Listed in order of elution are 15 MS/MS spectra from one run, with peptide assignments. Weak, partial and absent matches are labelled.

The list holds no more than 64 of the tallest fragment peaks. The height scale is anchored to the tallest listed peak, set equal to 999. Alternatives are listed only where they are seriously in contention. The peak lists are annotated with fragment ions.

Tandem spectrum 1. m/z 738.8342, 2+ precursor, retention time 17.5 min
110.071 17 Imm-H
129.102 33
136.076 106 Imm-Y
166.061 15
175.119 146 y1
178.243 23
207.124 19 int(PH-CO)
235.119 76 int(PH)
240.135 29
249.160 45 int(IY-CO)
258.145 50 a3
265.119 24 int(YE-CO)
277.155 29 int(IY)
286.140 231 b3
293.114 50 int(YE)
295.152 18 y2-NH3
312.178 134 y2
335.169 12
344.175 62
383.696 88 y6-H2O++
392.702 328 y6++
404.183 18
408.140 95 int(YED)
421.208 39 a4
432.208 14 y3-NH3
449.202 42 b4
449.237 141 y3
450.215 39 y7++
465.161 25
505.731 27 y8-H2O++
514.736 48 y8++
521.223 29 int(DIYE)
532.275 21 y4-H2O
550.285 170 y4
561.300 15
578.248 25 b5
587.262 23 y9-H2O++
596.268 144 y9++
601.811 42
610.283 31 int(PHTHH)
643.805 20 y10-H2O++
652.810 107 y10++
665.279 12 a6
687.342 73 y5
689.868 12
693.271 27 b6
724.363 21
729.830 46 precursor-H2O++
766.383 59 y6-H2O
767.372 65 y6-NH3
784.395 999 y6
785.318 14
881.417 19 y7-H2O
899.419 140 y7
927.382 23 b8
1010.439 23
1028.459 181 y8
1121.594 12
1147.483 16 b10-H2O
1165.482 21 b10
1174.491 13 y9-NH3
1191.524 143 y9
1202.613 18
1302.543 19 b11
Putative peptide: GDIYEDPHTHHR
Reliability: high, 99%
Could also be: none close

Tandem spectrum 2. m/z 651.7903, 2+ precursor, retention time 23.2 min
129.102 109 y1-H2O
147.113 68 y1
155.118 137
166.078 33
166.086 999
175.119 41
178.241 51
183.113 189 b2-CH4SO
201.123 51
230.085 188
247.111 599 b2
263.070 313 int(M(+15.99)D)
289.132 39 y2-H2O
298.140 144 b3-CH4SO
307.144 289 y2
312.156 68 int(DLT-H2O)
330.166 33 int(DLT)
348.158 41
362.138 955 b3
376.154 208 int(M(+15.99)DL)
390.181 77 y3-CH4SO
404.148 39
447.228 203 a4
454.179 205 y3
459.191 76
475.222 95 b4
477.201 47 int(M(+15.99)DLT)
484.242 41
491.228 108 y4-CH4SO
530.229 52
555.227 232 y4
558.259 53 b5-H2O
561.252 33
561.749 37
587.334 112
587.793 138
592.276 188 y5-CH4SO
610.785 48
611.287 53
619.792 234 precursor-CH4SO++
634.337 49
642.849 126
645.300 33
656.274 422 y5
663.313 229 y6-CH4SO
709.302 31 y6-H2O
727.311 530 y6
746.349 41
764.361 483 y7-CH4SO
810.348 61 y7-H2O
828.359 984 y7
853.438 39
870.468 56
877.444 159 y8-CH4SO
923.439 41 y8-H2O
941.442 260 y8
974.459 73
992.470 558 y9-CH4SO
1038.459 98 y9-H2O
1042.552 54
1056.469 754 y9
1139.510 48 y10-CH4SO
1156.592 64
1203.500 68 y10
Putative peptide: VM(+15.99)DLTATTM(+15.99)C(+57.02)K
Reliability: high, 99%
Could also be: none close

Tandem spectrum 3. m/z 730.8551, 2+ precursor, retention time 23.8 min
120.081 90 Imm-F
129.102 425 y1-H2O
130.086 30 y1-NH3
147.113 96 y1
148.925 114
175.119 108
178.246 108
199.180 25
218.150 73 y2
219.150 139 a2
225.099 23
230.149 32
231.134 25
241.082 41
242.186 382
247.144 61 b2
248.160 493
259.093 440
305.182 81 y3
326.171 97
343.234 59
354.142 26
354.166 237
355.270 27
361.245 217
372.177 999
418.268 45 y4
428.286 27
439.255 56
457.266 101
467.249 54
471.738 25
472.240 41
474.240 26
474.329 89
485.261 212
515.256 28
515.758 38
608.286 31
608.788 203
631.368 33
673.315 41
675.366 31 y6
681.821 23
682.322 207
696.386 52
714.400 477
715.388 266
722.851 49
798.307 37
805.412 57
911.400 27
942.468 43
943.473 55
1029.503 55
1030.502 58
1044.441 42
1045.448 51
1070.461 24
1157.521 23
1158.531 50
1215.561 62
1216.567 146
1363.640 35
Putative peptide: VFGESHEQELSAK
Reliability: fairly high, 90%
Could also be: none close

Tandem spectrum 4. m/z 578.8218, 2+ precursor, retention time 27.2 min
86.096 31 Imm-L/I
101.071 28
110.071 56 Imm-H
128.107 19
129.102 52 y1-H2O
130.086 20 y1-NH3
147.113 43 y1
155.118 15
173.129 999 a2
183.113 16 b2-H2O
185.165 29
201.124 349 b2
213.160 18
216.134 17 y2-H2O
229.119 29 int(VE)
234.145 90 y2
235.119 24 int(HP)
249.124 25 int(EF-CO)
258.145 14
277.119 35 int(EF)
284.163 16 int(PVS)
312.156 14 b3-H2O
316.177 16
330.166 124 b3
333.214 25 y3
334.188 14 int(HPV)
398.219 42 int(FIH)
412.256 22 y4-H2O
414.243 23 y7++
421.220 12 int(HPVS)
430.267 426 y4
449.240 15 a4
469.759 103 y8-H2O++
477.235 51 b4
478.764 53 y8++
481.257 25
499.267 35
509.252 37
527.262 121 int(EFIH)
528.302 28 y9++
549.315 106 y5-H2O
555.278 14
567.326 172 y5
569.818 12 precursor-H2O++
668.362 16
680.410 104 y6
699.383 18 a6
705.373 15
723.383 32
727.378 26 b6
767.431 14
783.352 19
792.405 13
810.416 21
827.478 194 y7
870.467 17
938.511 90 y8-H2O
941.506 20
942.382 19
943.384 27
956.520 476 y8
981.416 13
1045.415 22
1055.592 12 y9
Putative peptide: TVEFIHPVSK
Reliability: high, 99%
Could also be: none close

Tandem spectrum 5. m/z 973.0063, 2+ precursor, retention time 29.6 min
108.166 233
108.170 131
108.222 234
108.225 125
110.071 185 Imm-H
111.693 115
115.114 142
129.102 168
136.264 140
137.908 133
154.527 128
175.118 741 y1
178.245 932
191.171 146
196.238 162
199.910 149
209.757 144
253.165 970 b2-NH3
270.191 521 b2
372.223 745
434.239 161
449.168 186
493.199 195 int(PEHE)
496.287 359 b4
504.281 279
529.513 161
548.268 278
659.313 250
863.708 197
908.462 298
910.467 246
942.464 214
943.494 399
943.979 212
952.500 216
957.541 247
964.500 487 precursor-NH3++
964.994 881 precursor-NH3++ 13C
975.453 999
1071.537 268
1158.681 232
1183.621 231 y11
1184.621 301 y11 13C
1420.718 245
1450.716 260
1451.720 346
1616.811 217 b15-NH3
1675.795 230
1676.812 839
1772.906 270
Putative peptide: LRPEHEIAVIEMGASHR
Reliability: fairly high, 90%
Could also be: none close

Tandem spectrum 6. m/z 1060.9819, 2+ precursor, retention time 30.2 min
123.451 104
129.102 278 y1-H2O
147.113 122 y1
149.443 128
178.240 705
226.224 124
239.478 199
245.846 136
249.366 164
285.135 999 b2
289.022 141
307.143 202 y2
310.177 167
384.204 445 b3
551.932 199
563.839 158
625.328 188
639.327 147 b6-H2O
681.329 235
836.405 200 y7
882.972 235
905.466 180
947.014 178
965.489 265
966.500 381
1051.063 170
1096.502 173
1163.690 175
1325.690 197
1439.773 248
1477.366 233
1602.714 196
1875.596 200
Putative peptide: FHVATTM(+15.99)SEAGHMAVDLC(+57.02)K
Reliability: medium, 80%
Could also be: FHVATTMSEAGHM(+15.99)AVDLC(+57.02)K [very low, 10%]
The fragments leave the site open.

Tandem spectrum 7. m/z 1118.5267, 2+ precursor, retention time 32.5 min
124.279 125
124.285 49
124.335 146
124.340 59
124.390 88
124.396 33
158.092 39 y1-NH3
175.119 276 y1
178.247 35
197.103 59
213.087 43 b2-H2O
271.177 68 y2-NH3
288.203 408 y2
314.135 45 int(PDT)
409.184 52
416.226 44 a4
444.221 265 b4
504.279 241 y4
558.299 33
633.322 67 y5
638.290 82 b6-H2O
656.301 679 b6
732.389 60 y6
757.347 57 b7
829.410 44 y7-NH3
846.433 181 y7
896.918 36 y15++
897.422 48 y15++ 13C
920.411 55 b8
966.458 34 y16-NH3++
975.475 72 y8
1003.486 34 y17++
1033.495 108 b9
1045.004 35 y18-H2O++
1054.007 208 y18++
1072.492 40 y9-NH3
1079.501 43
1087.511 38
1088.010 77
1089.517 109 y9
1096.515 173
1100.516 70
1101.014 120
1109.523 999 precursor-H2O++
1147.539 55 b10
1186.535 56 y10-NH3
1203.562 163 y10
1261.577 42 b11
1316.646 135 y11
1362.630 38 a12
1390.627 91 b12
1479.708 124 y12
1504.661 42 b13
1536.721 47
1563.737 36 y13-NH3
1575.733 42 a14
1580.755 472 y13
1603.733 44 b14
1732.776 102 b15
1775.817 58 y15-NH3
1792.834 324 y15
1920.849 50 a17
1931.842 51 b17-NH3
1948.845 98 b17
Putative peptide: ETGRPDTYLNNENVESEIR
Reliability: high, 99%
Could also be: none close

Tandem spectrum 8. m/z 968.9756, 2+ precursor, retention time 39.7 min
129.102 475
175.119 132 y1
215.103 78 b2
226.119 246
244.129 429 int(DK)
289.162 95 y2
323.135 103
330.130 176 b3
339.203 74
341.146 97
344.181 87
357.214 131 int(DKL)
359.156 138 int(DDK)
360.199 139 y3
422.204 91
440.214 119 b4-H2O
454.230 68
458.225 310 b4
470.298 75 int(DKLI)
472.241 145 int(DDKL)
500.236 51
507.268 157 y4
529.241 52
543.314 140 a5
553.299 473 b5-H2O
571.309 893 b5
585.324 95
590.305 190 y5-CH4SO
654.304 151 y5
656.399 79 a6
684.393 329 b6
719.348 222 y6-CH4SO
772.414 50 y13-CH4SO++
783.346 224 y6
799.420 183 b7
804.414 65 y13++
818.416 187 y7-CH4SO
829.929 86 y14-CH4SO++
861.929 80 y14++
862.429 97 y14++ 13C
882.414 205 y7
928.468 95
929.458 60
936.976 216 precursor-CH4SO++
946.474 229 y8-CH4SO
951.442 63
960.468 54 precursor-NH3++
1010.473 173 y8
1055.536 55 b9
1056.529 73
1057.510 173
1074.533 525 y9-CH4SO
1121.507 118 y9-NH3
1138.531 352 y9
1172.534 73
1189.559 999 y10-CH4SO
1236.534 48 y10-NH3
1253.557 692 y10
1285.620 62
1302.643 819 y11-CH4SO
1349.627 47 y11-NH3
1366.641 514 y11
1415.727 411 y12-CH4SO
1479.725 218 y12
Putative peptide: VDDKLIDQQVEM(+15.99)FANR
Reliability: high, 99%
Could also be: none close

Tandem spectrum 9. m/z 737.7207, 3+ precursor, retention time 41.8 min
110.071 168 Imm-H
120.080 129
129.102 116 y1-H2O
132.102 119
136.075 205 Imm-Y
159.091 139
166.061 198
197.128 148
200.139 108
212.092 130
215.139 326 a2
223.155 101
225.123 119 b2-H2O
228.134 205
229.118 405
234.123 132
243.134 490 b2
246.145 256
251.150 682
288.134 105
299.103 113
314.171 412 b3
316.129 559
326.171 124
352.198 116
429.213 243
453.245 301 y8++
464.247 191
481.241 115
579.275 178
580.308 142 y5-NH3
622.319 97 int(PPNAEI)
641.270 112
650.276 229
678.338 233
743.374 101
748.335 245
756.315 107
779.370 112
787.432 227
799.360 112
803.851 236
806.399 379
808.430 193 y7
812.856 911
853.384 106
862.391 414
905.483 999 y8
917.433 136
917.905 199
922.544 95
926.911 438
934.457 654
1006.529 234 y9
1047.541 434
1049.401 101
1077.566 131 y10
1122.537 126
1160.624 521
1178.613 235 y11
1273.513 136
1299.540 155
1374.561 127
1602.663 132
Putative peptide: IEAIYLC(+57.02)GITATPPNAEIHK
Reliability: fairly high, 90%
Could also be: none close
Probably mixed in: WELLQQVDTSTR [z=2] - b2 316.129, b3 429.213, y4 464.247, y5 579.275, y6 678.338, y7 806.399, y8 934.457, y9 1047.541, y10 1160.624

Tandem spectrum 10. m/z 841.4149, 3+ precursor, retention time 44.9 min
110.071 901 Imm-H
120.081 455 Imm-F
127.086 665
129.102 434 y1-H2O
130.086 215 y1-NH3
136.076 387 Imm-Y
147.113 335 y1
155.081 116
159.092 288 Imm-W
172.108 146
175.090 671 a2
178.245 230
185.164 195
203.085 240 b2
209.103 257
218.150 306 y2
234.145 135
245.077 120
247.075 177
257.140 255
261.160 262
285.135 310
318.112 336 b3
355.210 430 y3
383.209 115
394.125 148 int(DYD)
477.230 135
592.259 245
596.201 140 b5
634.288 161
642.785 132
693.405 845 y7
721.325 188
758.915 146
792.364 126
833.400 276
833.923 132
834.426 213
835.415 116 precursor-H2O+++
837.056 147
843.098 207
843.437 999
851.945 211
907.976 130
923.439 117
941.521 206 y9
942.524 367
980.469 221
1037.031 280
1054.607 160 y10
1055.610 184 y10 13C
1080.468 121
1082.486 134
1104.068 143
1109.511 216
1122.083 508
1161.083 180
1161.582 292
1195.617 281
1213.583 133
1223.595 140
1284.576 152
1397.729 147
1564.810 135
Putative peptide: AMDYDIIHAHDWLTFPAGIHAK
Reliability: fairly high, 90%
Could also be: none close

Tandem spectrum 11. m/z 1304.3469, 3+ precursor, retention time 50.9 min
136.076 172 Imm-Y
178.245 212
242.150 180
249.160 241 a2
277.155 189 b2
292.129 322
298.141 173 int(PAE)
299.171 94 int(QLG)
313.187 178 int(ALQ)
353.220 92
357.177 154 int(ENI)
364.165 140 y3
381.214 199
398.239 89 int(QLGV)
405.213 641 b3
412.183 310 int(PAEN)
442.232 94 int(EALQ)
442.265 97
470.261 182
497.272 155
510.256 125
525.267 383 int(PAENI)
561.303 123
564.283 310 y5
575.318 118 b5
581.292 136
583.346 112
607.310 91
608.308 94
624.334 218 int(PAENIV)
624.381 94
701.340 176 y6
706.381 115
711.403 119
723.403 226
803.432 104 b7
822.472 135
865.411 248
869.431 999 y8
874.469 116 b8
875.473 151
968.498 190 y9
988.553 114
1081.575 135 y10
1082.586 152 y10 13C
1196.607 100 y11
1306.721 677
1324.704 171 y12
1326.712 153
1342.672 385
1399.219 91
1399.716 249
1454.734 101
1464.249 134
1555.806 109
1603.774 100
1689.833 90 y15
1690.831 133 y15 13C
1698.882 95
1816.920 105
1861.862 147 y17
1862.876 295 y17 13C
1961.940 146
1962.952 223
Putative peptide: IYQLGVEALQLPAENIVVVGDSYDKDIVPAHSIGC(+57.02)K
Reliability: fairly high, 90%
Could also be: none close

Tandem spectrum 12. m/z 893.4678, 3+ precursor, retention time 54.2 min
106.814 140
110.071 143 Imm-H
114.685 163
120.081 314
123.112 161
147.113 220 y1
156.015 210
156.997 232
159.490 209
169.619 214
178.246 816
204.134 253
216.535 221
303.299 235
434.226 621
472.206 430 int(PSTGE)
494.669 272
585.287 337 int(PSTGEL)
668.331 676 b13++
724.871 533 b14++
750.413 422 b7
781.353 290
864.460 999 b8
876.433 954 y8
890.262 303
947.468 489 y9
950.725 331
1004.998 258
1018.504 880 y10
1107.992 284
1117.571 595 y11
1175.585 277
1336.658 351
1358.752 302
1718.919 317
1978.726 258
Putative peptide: VSVHDVINPSTGELIVAAGEEITEAK
Reliability: fairly high, 90%
Could also be: none close

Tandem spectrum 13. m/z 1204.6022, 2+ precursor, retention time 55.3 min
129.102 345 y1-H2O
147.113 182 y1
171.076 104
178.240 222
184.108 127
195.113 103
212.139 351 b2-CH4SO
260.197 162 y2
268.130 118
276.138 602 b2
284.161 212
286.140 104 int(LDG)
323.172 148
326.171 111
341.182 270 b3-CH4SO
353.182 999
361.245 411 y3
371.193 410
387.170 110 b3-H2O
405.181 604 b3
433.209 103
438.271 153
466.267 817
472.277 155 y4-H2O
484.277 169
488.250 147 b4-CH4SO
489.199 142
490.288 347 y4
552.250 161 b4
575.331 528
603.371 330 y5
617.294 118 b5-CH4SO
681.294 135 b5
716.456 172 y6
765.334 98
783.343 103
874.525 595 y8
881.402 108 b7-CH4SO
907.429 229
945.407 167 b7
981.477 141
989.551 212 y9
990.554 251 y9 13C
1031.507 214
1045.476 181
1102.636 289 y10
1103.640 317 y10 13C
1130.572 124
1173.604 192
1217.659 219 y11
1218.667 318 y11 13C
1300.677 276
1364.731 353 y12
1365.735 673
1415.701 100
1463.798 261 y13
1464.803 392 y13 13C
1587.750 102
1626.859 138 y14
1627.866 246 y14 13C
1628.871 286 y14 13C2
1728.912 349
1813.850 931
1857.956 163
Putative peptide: M(+15.99)KEFETYVFDLDGTLLETLK
Reliability: high, 99%
Could also be: none close

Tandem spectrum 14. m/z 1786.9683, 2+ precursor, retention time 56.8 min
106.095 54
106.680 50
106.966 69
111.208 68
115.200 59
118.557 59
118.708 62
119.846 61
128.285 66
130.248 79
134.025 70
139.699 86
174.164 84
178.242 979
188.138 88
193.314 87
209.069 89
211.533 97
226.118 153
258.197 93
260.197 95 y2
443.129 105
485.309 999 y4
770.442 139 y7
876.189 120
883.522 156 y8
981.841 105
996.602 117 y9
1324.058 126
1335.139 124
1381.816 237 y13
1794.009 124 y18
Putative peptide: ILATGGTIAGVSASATSSAYGAGQVGVQTLIDAVPQIK
Reliability: low, 60%
Could also be: none close

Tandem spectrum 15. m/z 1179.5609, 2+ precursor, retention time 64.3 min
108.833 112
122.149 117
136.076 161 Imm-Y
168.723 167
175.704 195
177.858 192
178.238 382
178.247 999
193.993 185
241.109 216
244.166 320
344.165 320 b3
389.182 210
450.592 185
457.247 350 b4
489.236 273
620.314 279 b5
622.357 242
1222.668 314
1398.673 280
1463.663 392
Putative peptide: (+42.01)-MGILYLVPTPVGNM(+15.99)EDM(+15.99)TFR
Reliability: low, 60%
Could also be: none close

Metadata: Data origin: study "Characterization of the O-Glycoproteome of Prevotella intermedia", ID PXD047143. Organism of origin: Prevotella intermedia ATCC 25611 = DSM 20706. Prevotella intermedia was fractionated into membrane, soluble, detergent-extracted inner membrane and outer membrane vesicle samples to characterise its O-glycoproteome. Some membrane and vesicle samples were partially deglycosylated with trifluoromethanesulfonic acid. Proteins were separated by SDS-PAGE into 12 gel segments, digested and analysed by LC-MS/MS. Recorded for this sample: strain: ATCC 25611. The peptides come from proteins digested with trypsin. Recorded with HCD fragmentation (instrument: Orbitrap Fusion Lumos).